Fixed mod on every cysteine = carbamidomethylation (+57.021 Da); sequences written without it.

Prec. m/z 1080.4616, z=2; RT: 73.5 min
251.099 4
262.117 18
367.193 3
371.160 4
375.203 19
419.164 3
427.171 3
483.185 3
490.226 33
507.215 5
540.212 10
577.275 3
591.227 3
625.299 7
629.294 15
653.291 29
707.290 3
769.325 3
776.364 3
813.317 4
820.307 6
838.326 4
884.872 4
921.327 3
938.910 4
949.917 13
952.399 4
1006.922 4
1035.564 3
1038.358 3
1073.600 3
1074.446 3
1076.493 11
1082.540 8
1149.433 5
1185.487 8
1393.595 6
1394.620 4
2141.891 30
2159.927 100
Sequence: FNIDYDSNDVNSFDFGYK - 99%
Calculated mass: 2158.9120 Da; Precursor error: -1.5 ppm; Share of listed intensity explained: 40%; Protein: TonB-dependent receptor, plug (Fjoh_1438, A5FJZ8); Neutral mass: 2158.909 Da; Order not shown by the fragments: D6-D9, V10-S12, D14-F15, G16-K18
Interpreted peaks: b4 (490.23), b5 (653.29), b3 (375.20), b2 (262.12), y5 (629.29), y16²⁺ (949.92), y9 (1076.49), a5 (625.30), b7-NH3 (838.33), y17²⁺ (1006.92), int DFGY (483.19), y6 (776.36), y3 (367.19)

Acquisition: Source organism: Flavobacterium johnsoniae. The study asks what the TamA-like lipoprotein TamL does in the Bacteroidota Flavobacterium johnsoniae, using an IPTG-controlled TamL depletion strain. Cells were grown with IPTG (TamL expressed) or without it (TamL depleted), and outer membrane fractions and outer membrane vesicles were compared by label-free proteomics, with lipidomics and pull-downs as further analyses. The sample: medium: CYE medium. Proteolysis was carried out with trypsin. MS instrument: timsTOF Pro.